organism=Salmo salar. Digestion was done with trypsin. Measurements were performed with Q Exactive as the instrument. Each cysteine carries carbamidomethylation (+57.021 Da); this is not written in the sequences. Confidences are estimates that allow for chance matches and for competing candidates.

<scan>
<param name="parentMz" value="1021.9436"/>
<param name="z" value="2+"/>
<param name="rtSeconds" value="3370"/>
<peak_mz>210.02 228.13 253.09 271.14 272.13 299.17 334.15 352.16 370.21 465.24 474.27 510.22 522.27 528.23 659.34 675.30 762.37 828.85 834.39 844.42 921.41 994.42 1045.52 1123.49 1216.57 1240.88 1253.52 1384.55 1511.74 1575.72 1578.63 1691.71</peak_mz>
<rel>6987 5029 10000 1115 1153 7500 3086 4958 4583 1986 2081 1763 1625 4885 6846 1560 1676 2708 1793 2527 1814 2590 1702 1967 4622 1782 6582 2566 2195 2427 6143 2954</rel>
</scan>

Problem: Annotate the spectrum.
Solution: 834.39 is y7 | 994.42 is y8 +C | 1253.52 is y10 +MQ | 1384.55 is y11 +M | 1578.63 is y13 +GH | 1691.71 is y14 +L | 253.09 is b2 +HD | 352.16 is b3 +V | 465.24 is b4 +L | 522.27 is b5 +G | 921.41 is b8 +HMM | 334.15 is b3-H2O

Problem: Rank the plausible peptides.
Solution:
1. HDVLGHMMQCTCLGNNR - 0.99

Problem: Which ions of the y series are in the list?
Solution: y7, y8, y10, y11, y13 and y14.

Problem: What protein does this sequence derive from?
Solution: Fibronectin (LOC106593628, A0ABM3D587), residues 497 to 513.